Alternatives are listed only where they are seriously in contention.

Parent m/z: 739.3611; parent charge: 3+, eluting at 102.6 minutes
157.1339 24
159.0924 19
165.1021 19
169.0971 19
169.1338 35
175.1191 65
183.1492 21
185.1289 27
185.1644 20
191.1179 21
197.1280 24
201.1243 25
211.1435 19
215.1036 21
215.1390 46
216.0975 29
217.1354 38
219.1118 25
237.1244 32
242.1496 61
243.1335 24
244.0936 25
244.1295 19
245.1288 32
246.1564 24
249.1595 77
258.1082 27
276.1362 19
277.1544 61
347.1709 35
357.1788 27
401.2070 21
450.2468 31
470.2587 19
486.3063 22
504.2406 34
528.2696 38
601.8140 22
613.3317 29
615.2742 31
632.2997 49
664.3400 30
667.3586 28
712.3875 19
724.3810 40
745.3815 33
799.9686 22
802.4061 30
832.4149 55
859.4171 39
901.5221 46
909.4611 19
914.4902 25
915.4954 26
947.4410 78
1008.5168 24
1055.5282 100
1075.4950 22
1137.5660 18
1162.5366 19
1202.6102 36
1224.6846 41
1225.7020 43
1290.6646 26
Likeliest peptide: ELLQEVVDQSQDSLQEEAR
Reliability: very strong
Not ruled out: none
Formula: C91H150N26O38 | Monoisotopic mass: 2215.0604 Da | Error: +0.5 ppm | Intensity explained: 27% | Bonds covered: 11 of 18 | Taxon: Cupriavidus metallidurans | Observed mass: 2215.061 Da
Peaks accounted for: y1 (175.12), a2 (215.14), b2 (243.13), y2 (246.16), QEV internal (357.18), LQEV internal (470.26), y4 (504.24), y5-NH3 (615.27), y5 (632.30), b6 (712.39), y6 (745.38), y7 (832.41), b8-NH3 (909.46), y8 (947.44), y9 (1075.50), y10 (1162.54)

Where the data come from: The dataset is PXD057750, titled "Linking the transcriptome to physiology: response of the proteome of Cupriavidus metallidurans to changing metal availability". organism=Cupriavidus metallidurans CH34. Sample details: medium: Tris-buffered mineral salt medium with sodium gluconate. Digestion of the proteins employed trypsin. Recorded with HCD fragmentation (instrument: Orbitrap Exploris 480).